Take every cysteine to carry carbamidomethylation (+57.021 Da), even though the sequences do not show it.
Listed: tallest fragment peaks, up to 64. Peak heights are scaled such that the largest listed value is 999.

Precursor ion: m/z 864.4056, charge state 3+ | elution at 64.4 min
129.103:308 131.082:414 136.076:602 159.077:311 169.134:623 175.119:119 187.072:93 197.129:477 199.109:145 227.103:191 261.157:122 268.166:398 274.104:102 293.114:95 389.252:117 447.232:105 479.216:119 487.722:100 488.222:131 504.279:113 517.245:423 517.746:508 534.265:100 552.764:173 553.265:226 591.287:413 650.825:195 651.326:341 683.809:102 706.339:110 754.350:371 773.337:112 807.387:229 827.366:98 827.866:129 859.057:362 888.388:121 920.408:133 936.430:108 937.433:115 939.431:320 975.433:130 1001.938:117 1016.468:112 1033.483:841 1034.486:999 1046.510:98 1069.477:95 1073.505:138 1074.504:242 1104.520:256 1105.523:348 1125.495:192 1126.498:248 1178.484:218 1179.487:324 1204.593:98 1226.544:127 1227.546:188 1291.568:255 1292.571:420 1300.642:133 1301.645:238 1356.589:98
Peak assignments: y_1-H2O = 129.103, y_2++ = 131.082, b_2 = 159.077, y_2 = 261.157, internal-PVA = 268.166, b_3 = 274.104, y_3 = 389.252, y_4 = 504.279, y_9++ = 517.245, y_9++ isotope = 517.746, y_10++ = 552.764, y_10++ isotope = 553.265, y_12++ = 650.825, y_6 = 706.339, y_7 = 807.387, y_8 = 936.430, y_8 isotope = 937.433, y_9 = 1033.483, y_9 isotope = 1034.486, y_10 = 1104.520, y_10 isotope = 1105.523, b_12 = 1178.484, b_13 = 1291.568, y_12 = 1300.642
Suggested sequence: SADDSATTAKDDIPVAPETSDDKNK (very high)
Modified residues: none
Calculated monoisotopic mass: 2590.1882 Da
Mass error: +2.6 ppm
Matched intensity: 46%
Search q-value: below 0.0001
Protein match: Uncharacterized protein (778506, A0A8R2GCP9)
Observed mass: 2590.195 Da

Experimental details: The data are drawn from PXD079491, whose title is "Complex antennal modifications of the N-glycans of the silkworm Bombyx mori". Sample organism: Bombyx mori. Experimental condition: extract: HILIC glycopeptide enrichment, trypsin in-solution digest. Proteins were digested with trypsin. Spectra were acquired by HCD fragmentation; the instrument was Q Exactive HF.